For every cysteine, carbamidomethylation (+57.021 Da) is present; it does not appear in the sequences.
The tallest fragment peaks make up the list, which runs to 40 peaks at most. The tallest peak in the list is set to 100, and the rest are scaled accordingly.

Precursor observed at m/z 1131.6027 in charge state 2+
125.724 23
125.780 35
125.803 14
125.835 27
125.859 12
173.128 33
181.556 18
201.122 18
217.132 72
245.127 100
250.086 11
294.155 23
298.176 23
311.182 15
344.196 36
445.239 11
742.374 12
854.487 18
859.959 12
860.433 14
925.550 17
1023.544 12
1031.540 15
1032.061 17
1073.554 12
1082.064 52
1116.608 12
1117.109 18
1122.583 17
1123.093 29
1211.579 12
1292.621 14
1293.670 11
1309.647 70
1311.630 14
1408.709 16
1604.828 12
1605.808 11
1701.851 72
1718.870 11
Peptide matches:
1. SLPFVPGRVPPSSFSRFSQAV (90%)
Modifications: none; Elemental formula: C105H160N28O28; Calculated monoisotopic mass: 2261.1957 Da; Precursor mass error: -2.1 ppm; Intensity explained: 43%; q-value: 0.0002; Protein match: Opiorphin prepropeptide (OPRPN, Q99935); Location: 62-82; Taxon: Homo sapiens; Precursor neutral mass: 2261.191 Da; Stretches of unproven order: S1-L2, P6-R8, P10-V21
Fragment matches:
- 173.13: a2+
- 201.12: b2+
- 298.18: b3+
- 311.18: PGR internal
- 344.20: PFV internal
- 445.24: b4+
- 854.49: b8+
- 859.96: y16++
- 1031.54: y19++
- 1122.58: prec-H2O++
- 1123.09: prec-NH3++
- 1292.62: y12-NH3+
- 1309.65: y12+
- 1408.71: y13+
- 1604.83: y15-NH3+
- 1701.85: y16-NH3+
- 1718.87: y16+

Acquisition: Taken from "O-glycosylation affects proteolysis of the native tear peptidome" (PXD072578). The sample analysed here came from Homo sapiens. The sample: material: tear fluid; extract: endogenous peptides (10 kDa filtrate). Measurement was carried out with no protease digestion. MS instrument: Orbitrap Eclipse | fragmentation: HCD.